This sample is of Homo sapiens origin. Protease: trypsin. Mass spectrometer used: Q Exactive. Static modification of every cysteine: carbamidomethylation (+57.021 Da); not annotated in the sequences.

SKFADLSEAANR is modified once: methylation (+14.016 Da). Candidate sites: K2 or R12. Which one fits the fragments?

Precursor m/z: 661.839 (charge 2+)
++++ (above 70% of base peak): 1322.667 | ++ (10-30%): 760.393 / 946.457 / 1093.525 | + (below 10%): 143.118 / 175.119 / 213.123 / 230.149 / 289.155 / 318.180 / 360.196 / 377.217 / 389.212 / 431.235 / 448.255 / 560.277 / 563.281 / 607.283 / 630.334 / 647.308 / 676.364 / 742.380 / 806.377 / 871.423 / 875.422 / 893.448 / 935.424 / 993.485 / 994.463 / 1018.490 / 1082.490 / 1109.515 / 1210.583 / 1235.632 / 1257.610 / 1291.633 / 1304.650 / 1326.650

Site: K2. Peptide: SK(me)FADLSEAANR. The ions y(7)+ at 760.393, y(9)+ at 946.457 and y(10)+ at 1093.525 fit K2 and not R12.

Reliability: 90%
Assigned peaks:
175.12,y(1)+
213.12,b(2)-NH3+
230.15,b(2)+
360.20,y(3)+
377.22,b(3)+
431.24,y(4)+
448.26,b(4)+
560.28,y(5)+
563.28,b(5)+
647.31,y(6)+
676.36,b(6)+
742.38,y(7)-H2O+
760.39,y(7)+
875.42,y(8)+
946.46,y(9)+
1093.53,y(10)+
1235.63,y(11)+
1322.67,p+